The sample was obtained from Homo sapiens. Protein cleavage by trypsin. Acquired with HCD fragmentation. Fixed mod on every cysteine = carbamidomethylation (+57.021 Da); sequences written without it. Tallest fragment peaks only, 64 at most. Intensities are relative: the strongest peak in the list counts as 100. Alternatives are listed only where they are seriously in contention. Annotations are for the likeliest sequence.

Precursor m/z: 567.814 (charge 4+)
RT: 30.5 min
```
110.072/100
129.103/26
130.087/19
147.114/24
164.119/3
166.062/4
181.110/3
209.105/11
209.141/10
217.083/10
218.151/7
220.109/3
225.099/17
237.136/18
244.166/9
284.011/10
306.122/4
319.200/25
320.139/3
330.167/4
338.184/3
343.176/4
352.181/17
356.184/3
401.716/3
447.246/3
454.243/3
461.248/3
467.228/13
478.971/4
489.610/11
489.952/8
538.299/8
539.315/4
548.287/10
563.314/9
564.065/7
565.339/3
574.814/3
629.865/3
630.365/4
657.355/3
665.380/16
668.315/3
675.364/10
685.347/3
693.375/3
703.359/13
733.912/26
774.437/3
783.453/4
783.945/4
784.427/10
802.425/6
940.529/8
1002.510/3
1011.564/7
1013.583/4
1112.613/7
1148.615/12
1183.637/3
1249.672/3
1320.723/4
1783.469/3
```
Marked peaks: immonium H 110.072; y1-H2O 129.103; y1-NH3 130.087; y1 147.114; y4-NH3++ 209.105; internal VH-CO 209.141; internal SE 217.083; y2 218.151; b2 225.099; internal VH 237.136; y3 319.200; internal SEL 330.167; b6-H2O++ 343.176; b6++ 352.181; b7++ 401.716; b4 467.228; y13+++ 489.610; b5-H2O 548.287; parent-H2O++++ 563.314; y10++ 565.339; y11++ 629.865; y11++ iso1 630.365; y12++ 665.380; a6 675.364; b6-H2O 685.347; b6 703.359; y13++ 733.912; y14-H2O++ 774.437; y14++ 783.453; b7 802.425
Top candidate: HSELVHVHAELLRKNADTAK - 99%
Molecular formula: C98H162N32O30 | Organism: Homo sapiens | Neutral mass: 2267.227 Da | Residues whose order the peaks leave open: H1-S2, E3-L4, V5-H6, L11-D17